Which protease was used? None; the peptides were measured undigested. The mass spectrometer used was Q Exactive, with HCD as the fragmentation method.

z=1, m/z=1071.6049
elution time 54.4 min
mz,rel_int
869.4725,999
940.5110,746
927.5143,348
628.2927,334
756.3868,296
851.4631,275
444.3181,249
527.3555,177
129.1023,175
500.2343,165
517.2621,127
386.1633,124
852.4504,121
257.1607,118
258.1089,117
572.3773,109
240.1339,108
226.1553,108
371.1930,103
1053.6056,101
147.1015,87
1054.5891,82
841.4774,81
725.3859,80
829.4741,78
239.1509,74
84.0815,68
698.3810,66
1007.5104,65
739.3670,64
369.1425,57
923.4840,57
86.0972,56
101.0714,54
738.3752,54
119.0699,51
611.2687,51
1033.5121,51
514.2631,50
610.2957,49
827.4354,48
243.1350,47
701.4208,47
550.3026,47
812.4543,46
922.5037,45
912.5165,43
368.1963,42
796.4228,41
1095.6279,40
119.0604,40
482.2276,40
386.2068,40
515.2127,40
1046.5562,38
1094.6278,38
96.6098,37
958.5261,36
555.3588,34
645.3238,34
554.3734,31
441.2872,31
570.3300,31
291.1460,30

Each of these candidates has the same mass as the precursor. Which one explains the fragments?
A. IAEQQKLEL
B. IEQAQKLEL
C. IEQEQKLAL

IEQEQKLAL, choice C. A count of matched b and y ions gives 3 for A, 7 for B and 12 for C.

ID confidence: confident, 99%
Annotated peaks: 84.0815 imm(K-NH3), 86.0972 imm(L/I), 101.0714 imm(Q), 243.1350 b2, 257.1607 int(QK), 258.1089 int(EQ), 368.1963 int(EQK-H2O), 371.1930 b3, 386.2068 int(EQK), 444.3181 y4, 482.2276 b4-H2O, 500.2343 b4, 514.2631 int(QEQK), 515.2127 int(EQEQ), 572.3773 y5, 611.2687 b5-NH3, 628.2927 b5, 701.4208 y6, 738.3752 b6-H2O, 739.3670 b6-NH3, 756.3868 b6, 812.4543 y7-NH3, 829.4741 y7, 841.4774 a7, 851.4631 b7-H2O, 852.4504 b7-NH3, 869.4725 b7, 912.5165 a8, 922.5037 b8-H2O, 923.4840 b8-NH3, 940.5110 b8, 958.5261 y8, 1053.6056 parent-H2O, 1054.5891 parent-NH3